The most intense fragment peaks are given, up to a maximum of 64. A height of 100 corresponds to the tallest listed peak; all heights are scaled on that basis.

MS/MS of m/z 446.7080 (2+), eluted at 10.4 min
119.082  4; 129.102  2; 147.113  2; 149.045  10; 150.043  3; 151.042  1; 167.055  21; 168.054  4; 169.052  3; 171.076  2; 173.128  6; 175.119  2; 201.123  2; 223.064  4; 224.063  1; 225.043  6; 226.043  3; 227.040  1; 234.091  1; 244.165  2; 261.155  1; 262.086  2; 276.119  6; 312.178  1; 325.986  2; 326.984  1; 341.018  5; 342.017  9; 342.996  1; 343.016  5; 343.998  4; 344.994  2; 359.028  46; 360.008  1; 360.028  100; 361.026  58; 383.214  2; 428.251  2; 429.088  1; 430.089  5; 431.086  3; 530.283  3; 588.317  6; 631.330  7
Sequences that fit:
1. TC[+57.0215]TFAHR (90%)
Formula: C37H57N13O11S
Monoisotopic mass: 891.4021 Da
Explained intensity: 5%
Bond coverage: 5 of 6
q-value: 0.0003
Protein match: Uncharacterized conserved protein (A0A0F7STY0)
Protein's organism: Phaffia rhodozyma
Explained peaks: y(5) = 631.330; y(4) = 530.283; y(1) = 175.119; b(2) = 262.086; y(3) = 383.214; y(2) = 312.178; a(2) = 234.091

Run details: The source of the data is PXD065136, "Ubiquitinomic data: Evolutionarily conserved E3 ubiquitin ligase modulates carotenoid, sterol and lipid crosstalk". The sample material stems from Phaffia rhodozyma. Sample details: strain: CBS 6938; material: cells; time: 12 h culture; extract: K-ε-GG ubiquitin remnant peptide enrichment. Proteolysis: trypsin. Note that the data were acquired on Q Exactive HF-X with HCD fragmentation.